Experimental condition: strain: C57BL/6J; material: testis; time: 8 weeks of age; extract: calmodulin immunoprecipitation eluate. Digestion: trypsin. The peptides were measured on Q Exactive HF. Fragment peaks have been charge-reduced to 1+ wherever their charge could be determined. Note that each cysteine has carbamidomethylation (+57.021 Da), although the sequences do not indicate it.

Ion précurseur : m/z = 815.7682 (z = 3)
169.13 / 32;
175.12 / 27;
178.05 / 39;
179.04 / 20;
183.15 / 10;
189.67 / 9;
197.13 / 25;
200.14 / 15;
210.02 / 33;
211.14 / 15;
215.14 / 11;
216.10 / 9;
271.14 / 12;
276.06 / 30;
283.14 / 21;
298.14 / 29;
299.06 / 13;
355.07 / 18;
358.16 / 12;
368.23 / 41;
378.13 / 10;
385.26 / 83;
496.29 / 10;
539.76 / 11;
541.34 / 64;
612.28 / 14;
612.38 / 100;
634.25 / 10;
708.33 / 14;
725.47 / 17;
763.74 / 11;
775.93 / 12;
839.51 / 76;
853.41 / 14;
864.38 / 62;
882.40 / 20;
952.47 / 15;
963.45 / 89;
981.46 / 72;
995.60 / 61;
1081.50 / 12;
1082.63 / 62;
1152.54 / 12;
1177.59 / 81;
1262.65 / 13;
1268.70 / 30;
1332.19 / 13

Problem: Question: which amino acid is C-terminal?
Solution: Residue: arginine (R).

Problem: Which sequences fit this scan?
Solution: VLGEHGDSSVPVWSGVNIAGVPLR - secure

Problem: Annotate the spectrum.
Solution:
mz,ion
169.13,VP-CO internal
175.12,y1
183.15,PL-CO internal
197.13,VP internal
211.14,PL internal
271.14,GVN internal
368.23,y3-NH3
385.26,y3
539.76,b11²⁺
541.34,y5
612.38,y6
708.33,b7
725.47,y7
839.51,y8
864.38,b9-H2O
882.40,b9
963.45,b10-H2O
981.46,b10
995.60,y10
1082.63,y11
1177.59,b12
1268.70,y12

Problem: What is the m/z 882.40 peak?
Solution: Identity of m/z 882.40: b9 - the first 9 residues (VLGEHGDSS), charge 1+.

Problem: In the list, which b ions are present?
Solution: b7, b9, b10, b11 and b12.

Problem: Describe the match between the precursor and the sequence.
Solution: Theory gives m/z 815.7677; the error is then +0.6 ppm.